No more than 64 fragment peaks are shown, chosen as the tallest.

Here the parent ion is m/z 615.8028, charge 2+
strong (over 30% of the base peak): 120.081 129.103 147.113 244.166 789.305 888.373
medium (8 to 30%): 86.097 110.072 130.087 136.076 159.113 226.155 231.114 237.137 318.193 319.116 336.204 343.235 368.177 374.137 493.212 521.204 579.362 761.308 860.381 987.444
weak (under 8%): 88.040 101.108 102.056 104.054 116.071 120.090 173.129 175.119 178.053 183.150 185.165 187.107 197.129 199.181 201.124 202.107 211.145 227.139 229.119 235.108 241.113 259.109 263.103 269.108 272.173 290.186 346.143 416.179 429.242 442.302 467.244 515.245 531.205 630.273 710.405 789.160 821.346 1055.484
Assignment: (-17.03)-QFDFMHVVPK
Confidence: very strong, 99%
Chemical formula: C59H83N13O14S
Theoretical neutral mass: 1229.5903 Da
Precursor error: +0.6 ppm
Intensity explained: 82%
Backbone bonds with an ion: 8 of 9
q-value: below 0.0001
Precursor neutral mass: 1229.591 Da
Identified fragments: 88.040 -> D immonium, 101.108 -> K immonium, 104.054 -> M immonium, 110.072 -> H immonium, 120.081 -> F immonium, 129.103 -> y1-H2O, 130.087 -> y1-NH3, 147.113 -> y1, 197.129 -> int(VP), 226.155 -> y2-H2O, 227.139 -> y2-NH3, 231.114 -> a2, 235.108 -> int(FD-CO), 237.137 -> int(HV), 241.113 -> int(MH-CO), 244.166 -> y2, 259.109 -> b2, 263.103 -> int(FD), 269.108 -> int(MH), 290.186 -> y5^2, 336.204 -> int(HVV), 343.235 -> y3, 346.143 -> a3, 368.177 -> int(MHV), 374.137 -> b3, 416.179 -> int(FMH), 429.242 -> y7^2, 442.302 -> y4, 467.244 -> int(MHVV), 493.212 -> a4, 515.245 -> int(FMHV), 521.204 -> b4, 531.205 -> int(DFMH), 579.362 -> y5, 710.405 -> y6, 761.308 -> a6, 789.305 -> b6, 860.381 -> a7, 888.373 -> b7, 987.444 -> b8

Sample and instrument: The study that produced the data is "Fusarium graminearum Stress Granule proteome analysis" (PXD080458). Taxonomy: Fusarium graminearum. Recorded for this sample: extract: stress granule-enriched fraction. Digestion: trypsin. Spectra were acquired on Q Exactive.